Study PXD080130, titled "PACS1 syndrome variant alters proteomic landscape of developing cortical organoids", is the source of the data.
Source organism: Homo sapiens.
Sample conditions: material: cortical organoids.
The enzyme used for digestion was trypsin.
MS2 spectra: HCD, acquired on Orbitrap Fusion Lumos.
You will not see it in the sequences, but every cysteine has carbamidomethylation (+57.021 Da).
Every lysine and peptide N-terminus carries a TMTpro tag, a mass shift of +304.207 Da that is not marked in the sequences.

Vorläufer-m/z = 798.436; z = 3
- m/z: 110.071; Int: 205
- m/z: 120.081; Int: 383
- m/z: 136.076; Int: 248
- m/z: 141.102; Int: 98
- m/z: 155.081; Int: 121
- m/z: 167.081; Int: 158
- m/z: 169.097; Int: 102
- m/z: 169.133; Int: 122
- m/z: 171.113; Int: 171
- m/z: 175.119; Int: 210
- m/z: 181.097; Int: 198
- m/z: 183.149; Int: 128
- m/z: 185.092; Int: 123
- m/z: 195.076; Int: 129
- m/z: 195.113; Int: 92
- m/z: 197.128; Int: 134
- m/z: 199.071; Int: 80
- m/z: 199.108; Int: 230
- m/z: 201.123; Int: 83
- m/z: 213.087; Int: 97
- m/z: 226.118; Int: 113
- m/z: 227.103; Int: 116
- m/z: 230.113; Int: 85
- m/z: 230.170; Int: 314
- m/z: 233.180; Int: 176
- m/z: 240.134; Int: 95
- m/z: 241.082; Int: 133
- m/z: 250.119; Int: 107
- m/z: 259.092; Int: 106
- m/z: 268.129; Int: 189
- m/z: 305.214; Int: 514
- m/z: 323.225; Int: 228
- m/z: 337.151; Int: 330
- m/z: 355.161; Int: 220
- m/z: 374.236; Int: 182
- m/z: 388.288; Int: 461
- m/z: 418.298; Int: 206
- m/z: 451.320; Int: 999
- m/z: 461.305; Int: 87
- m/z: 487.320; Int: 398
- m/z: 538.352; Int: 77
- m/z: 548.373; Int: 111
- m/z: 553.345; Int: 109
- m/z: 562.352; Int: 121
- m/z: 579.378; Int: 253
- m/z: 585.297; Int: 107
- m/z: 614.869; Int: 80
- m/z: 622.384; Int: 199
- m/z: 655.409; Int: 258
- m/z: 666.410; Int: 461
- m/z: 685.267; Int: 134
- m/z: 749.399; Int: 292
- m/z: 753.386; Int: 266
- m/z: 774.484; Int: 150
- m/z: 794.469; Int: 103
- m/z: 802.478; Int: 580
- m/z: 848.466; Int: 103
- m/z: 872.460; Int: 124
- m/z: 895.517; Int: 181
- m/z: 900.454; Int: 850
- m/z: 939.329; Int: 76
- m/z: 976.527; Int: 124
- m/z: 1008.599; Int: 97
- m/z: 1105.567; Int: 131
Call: S[Phospho]LPAFPTSSLLTQSQK (confident, 99%)
PTMs: phosphorylation on S1
Calculated mass: 2392.2900 Da
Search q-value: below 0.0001
Protein's organism: Homo sapiens
Measured neutral mass: 2392.286 Da
Order not shown by the fragments: S1-L2, P3-A4, P6-L10
What each peak is: 120.081: Imm-F; 305.214: cleaved tag; 451.320: y1; 487.320: b2-H3PO4; 562.352: y2-NH3; 579.378: y2; 585.297: b2; 655.409: b4-H3PO4; 666.410: y3; 753.386: b4; 794.469: y4; 802.478: b5-H3PO4; 872.460: a5; 895.517: y5; 900.454: b5; 1008.599: y6